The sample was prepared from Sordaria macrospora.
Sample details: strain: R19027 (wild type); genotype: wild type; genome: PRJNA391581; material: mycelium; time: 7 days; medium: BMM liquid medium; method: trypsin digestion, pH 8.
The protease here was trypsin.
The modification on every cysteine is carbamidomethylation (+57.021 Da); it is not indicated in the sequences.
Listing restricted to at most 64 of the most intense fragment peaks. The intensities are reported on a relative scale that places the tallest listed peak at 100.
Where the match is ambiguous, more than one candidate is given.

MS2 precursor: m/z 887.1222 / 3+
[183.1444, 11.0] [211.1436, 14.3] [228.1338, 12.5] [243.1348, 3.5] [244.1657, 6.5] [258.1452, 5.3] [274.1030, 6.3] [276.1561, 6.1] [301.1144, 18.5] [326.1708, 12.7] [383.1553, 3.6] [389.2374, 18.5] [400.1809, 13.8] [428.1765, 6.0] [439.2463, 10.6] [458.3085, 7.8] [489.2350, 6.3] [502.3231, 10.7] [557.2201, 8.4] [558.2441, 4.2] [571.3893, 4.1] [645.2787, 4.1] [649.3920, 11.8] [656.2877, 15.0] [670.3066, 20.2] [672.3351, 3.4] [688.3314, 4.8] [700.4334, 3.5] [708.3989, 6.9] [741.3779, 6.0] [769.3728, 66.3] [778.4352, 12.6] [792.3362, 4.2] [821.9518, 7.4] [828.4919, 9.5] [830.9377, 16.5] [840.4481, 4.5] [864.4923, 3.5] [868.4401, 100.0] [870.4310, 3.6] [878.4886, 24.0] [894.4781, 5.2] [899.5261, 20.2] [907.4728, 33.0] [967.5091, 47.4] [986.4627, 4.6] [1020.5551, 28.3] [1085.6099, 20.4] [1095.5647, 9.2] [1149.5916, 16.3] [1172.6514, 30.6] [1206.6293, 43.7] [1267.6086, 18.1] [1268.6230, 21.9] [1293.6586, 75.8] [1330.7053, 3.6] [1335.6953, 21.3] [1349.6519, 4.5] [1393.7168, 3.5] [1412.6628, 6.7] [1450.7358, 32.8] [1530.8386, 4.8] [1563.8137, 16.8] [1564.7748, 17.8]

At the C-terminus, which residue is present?
That is lysine (K).

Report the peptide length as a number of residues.
It contains 25 residues.

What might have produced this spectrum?
VPSGGEEIVVQGDVSGEIEEFILEK
Confidence in the match: 90%

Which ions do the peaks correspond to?
868.4401 (b9+) | 1293.6586 (y11+) | 769.3728 (b8+) | 967.5091 (b10+) | 1206.6293 (y10+) | 907.4728 (y7+) | 1020.5551 (y8+) | 1268.6230 (b13+ 13C) | 301.1144 (internal QGD) | 389.2374 (y3+) | 1267.6086 (b13+) | 1564.7748 (y14+) | 1149.5916 (y9+) | 656.2877 (b7+) | 400.1809 (internal VQGD) | 778.4352 (y6+) | 228.1338 (internal VQ) | 649.3920 (y5+) | 502.3231 (y4+) | 1095.5647 (b11+) | 557.2201 (internal PSGGEE) | 274.1030 (internal SGE) | 276.1561 (y2+) | 428.1765 (internal PSGGE) | 741.3779 (a8+) | 258.1452 (y2-H2O+) | 1349.6519 (b14-NH3+) | 840.4481 (a9+) | 243.1348 (internal EI)
Probable second peptide in the scan: IPIDYSWAQELGLIR, charge 2, m/z 887.48; its peaks: 211.1436 (b2+) | 458.3085 (y4+) | 571.3893 (y5+) | 700.4334 (y6+) | 828.4919 (y7+) | 899.5261 (y8+) | 1085.6099 (y9+) | 1335.6953 (y11+) | 1450.7358 (y12+) | 1563.8137 (y13+)